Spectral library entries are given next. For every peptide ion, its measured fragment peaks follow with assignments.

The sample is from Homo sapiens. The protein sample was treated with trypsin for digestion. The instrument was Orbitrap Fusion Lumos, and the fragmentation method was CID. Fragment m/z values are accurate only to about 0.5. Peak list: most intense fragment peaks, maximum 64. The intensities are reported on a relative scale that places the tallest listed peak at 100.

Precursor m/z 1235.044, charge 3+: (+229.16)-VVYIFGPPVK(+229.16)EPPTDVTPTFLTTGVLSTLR
- ion at 428.3, 13.8 (b2)
- ion at 563.4, 6.1 (a3)
- ion at 591.4, 34.3 (b3)
- ion at 592.4, 7.1 (b3 iso1)
- ion at 704.5, 35.3 (b4)
- ion at 705.5, 12.9 (b4 iso1)
- ion at 780.3, 30.5 (b10(2+))
- ion at 781.2, 12.7
- ion at 830.8, 8.0
- ion at 837.5, 7.7
- ion at 844.7, 100.0 (b11(2+))
- ion at 845.5, 23.3
- ion at 846.4, 6.3
- ion at 851.5, 39.8 (b5)
- ion at 852.5, 14.0 (b5 iso1)
- ion at 893.2, 11.4 (b12(2+))
- ion at 908.5, 40.1 (b6)
- ion at 909.5, 20.9 (b6 iso1)
- ion at 947.5, 6.9 (y9)
- ion at 985.6, 8.2
- ion at 1008.9, 48.4 (y19(2+))
- ion at 1009.6, 29.6
- ion at 1049.9, 61.7 (b15(2+))
- ion at 1050.6, 18.6
- ion at 1051.3, 9.9
- ion at 1061.6, 6.2
- ion at 1099.8, 21.8
- ion at 1141.1, 7.7
- ion at 1149.9, 39.5 (b17(2+))
- ion at 1150.8, 11.2
- ion at 1190.6, 6.4
- ion at 1191.7, 6.2
- ion at 1220.9, 7.5
- ion at 1252.0, 8.9 (y21(2+))
- ion at 1350.8, 6.7
- ion at 1379.4, 7.3
- ion at 1394.7, 7.1
- ion at 1398.6, 42.7 (y24(2+))
- ion at 1399.4, 51.5
- ion at 1405.8, 38.3 (y13)
- ion at 1406.8, 33.4 (y13 iso1)
- ion at 1407.8, 15.2
- ion at 1427.5, 78.7
- ion at 1428.3, 16.4
- ion at 1501.0, 72.2
- ion at 1501.8, 14.5
- ion at 1506.9, 10.1 (y14)
- ion at 1507.8, 16.7
- ion at 1508.7, 7.7
- ion at 1557.3, 12.3 (y27(2+))
- ion at 1558.0, 23.5 (b25(2+))
- ion at 1605.8, 27.6 (y15)
- ion at 1606.9, 43.1
- ion at 1607.9, 13.8
- ion at 1639.0, 31.9
- ion at 1639.9, 10.2
- ion at 1688.1, 26.7 (y29(2+) or b11)
- ion at 1689.0, 54.2
- ion at 1690.0, 18.2
- ion at 1738.4, 8.5
- ion at 1773.8, 7.6
- ion at 1774.7, 16.7
- ion at 1775.6, 17.0
- ion at 1920.1, 6.2
Posterior probability: 0.99

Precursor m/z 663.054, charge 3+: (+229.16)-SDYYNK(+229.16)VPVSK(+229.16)
- ion at 230.2, 11.8
- ion at 376.3, 7.8 (y1)
- ion at 432.2, 20.1 (b2)
- ion at 433.2, 3.5 (b2 iso1)
- ion at 463.3, 19.7 (y2)
- ion at 464.3, 6.5 (y2 iso1)
- ion at 465.2, 3.1
- ion at 502.3, 2.3
- ion at 503.4, 3.6
- ion at 558.5, 5.8 (y6(2+))
- ion at 562.4, 4.1 (y3)
- ion at 572.3, 3.7
- ion at 595.3, 2.5 (b3)
- ion at 601.5, 23.3
- ion at 606.7, 3.8
- ion at 614.7, 3.0
- ion at 615.6, 100.0 (y7(2+) or b6(2+))
- ion at 616.3, 8.4
- ion at 631.0, 3.5
- ion at 641.5, 6.5 (y4-18)
- ion at 642.3, 2.7 (y4-18 iso1)
- ion at 643.3, 2.5
- ion at 647.3, 2.6
- ion at 651.0, 66.3
- ion at 651.9, 4.6
- ion at 654.6, 4.2
- ion at 656.5, 2.2
- ion at 657.5, 13.1
- ion at 659.4, 14.0 (y4)
- ion at 697.0, 2.6 (y8(2+))
- ion at 706.5, 3.7
- ion at 713.6, 2.4 (b8(2+))
- ion at 723.2, 1.8
- ion at 735.4, 2.1
- ion at 749.0, 3.6
- ion at 758.5, 9.7 (y5)
- ion at 759.5, 2.0 (y5 iso1)
- ion at 763.2, 11.0 (b9(2+))
- ion at 778.8, 39.7 (y9(2+))
- ion at 779.5, 6.0
- ion at 784.0, 2.4
- ion at 798.5, 2.7
- ion at 806.8, 5.2
- ion at 815.7, 5.4
- ion at 836.3, 4.0
- ion at 869.4, 3.2
- ion at 870.6, 3.1
- ion at 872.5, 2.8 (b5)
- ion at 873.4, 2.0 (b5 iso1)
- ion at 879.8, 14.1
- ion at 880.5, 2.8
- ion at 889.4, 3.5
- ion at 890.4, 2.2
- ion at 897.5, 1.9
- ion at 898.6, 2.2
- ion at 907.0, 2.5
- ion at 915.4, 42.2
- ion at 916.1, 42.6
- ion at 916.9, 16.3
- ion at 917.6, 35.6
- ion at 919.1, 1.9
- ion at 922.1, 1.8
- ion at 1171.7, 3.1
- ion at 1175.7, 2.6
Posterior probability: 0.99

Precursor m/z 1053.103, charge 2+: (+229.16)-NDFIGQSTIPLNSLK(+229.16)
- ion at 376.3, 7.2 (y1)
- ion at 459.2, 17.2 (b2)
- ion at 576.5, 5.4 (y3)
- ion at 578.2, 2.7 (a3)
- ion at 606.3, 12.2 (b3)
- ion at 690.4, 7.0 (y4)
- ion at 691.4, 5.1
- ion at 719.4, 17.4 (b4)
- ion at 776.4, 4.3 (b5)
- ion at 793.5, 2.3
- ion at 803.5, 3.4 (y5)
- ion at 882.7, 3.0 (y6-18)
- ion at 883.6, 4.5 (y6-17)
- ion at 899.8, 2.9
- ion at 900.6, 100.0 (y6)
- ion at 901.4, 14.7 (y6 iso1)
- ion at 902.3, 2.2
- ion at 904.5, 17.3 (b6)
- ion at 905.5, 4.4 (b6 iso1)
- ion at 957.5, 3.3
- ion at 960.6, 2.4
- ion at 973.5, 3.1 (b7-18)
- ion at 991.5, 11.9 (b7)
- ion at 992.5, 5.1 (b7 iso1)
- ion at 1013.6, 11.2 (y7)
- ion at 1019.9, 2.2
- ion at 1021.0, 2.7
- ion at 1021.7, 5.9
- ion at 1023.4, 3.6
- ion at 1030.3, 3.8
- ion at 1034.3, 3.9
- ion at 1035.4, 10.9
- ion at 1044.3, 14.1 (prec-18(2+))
- ion at 1045.1, 3.7
- ion at 1074.5, 13.4 (b8-18)
- ion at 1092.5, 16.6 (b8)
- ion at 1093.6, 4.2 (b8 iso1)
- ion at 1096.5, 2.7
- ion at 1114.7, 8.2 (y8)
- ion at 1153.5, 2.5
- ion at 1161.7, 4.2
- ion at 1177.5, 7.4 (a9)
- ion at 1187.6, 25.7 (b9-18)
- ion at 1188.7, 5.3
- ion at 1201.7, 15.7 (y9)
- ion at 1205.6, 38.1 (b9)
- ion at 1206.5, 4.5 (b9 iso1)
- ion at 1216.8, 2.9
- ion at 1263.3, 2.8
- ion at 1329.8, 2.7 (y10)
- ion at 1369.8, 3.6 (y11-17)
- ion at 1386.8, 22.8 (y11)
- ion at 1387.6, 5.1 (y11 iso1)
- ion at 1499.9, 9.2 (y12)
- ion at 1529.8, 4.2 (b12)
- ion at 1616.7, 2.3 (b13)
- ion at 1646.9, 9.3 (y13)
- ion at 1648.0, 2.4 (y13 iso1)
- ion at 1730.1, 5.0
- ion at 1875.9, 2.6
- ion at 1930.0, 2.2
- ion at 1948.0, 4.4
- ion at 1949.0, 4.7
- ion at 1950.9, 2.6
Posterior probability: 0.99

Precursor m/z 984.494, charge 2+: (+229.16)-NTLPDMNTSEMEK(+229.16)
- ion at 344.2, 4.9 (b1)
- ion at 376.3, 9.1 (y1)
- ion at 401.2, 7.0
- ion at 417.3, 9.6 (a2)
- ion at 427.2, 5.1 (b2-18)
- ion at 445.3, 18.4 (b2)
- ion at 505.6, 5.9
- ion at 514.3, 6.4
- ion at 530.4, 7.7 (a3)
- ion at 540.3, 4.9 (b3-18)
- ion at 558.4, 34.0 (b3)
- ion at 636.4, 9.8 (y3)
- ion at 765.6, 4.8
- ion at 770.4, 44.3 (b5)
- ion at 827.0, 5.5
- ion at 851.3, 4.2
- ion at 852.5, 4.8 (y5)
- ion at 868.1, 5.2
- ion at 871.0, 17.1
- ion at 879.6, 11.9
- ion at 901.5, 10.3 (b6)
- ion at 904.8, 7.8
- ion at 911.6, 5.5
- ion at 920.5, 13.2
- ion at 921.6, 9.5
- ion at 922.5, 8.8
- ion at 923.6, 5.9
- ion at 935.5, 7.6 (y6-18)
- ion at 936.4, 12.6 (y6-17)
- ion at 944.6, 6.8
- ion at 946.4, 6.8
- ion at 947.9, 6.3
- ion at 952.4, 15.6
- ion at 953.4, 14.2
- ion at 962.2, 20.1
- ion at 964.2, 5.2
- ion at 965.3, 4.2
- ion at 966.4, 25.1
- ion at 967.2, 8.5
- ion at 968.6, 7.0
- ion at 975.7, 26.9 (prec-18(2+))
- ion at 1014.9, 6.5
- ion at 1015.8, 14.6
- ion at 1067.5, 14.3 (y7)
- ion at 1108.6, 12.3
- ion at 1148.9, 4.2
- ion at 1192.6, 5.9
- ion at 1193.7, 25.9
- ion at 1194.6, 7.9
- ion at 1198.6, 54.4 (y8)
- ion at 1311.0, 6.7
- ion at 1313.6, 4.4 (y9)
- ion at 1332.5, 5.9 (b10)
- ion at 1393.5, 5.3
- ion at 1410.6, 100.0 (y10)
- ion at 1411.7, 18.1 (y10 iso1)
- ion at 1435.8, 4.9 (a11)
- ion at 1523.7, 8.9 (y11)
- ion at 1592.7, 10.4 (b12)
- ion at 1624.7, 5.7 (y12)
- ion at 1809.9, 8.7
- ion at 1810.8, 4.4
- ion at 1811.7, 9.2
- ion at 1813.8, 7.7
Posterior probability: 0.99